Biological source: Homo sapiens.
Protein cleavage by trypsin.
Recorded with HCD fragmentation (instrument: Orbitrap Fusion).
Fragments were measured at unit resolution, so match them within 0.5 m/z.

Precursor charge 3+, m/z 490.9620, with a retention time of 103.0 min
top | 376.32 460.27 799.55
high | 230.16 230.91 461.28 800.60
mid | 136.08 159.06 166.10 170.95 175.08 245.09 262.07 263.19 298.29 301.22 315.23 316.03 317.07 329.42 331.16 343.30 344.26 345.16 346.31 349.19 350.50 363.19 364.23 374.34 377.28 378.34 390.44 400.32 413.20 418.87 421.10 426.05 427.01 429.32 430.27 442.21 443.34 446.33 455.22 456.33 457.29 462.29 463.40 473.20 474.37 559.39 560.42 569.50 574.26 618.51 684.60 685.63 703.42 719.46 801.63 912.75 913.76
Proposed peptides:
#1 [TMT6plex]-LLLDDLVPTSR: confident, 99%
Modified residues: a TMT 6/10/11-plex tag on the N-terminus; Formula: C63[13C]4H116N15[15N]O20; Theoretical neutral mass: 1469.8656 Da; Error: -1.0 ppm; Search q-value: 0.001; Protein's organism: Homo sapiens; Measured neutral mass: 1469.864 Da; Order not shown by the fragments: none
Annotated peaks: b5 (799.55), y4 (460.27), b5 iso1 (800.60), y4 iso1 (461.28), y4++ (230.91), b2 (456.33), b6 (912.75), b1 (343.30), b4 (684.60), y3 (363.19), y1 (175.08), b6 iso1 (913.76), y5 (559.39), b3 (569.50), y3-NH3 (346.31), y5 iso1 (560.42), b2 iso1 (457.29), y2 (262.07), a1 (315.23), b5++ (400.32), b4 iso1 (685.63)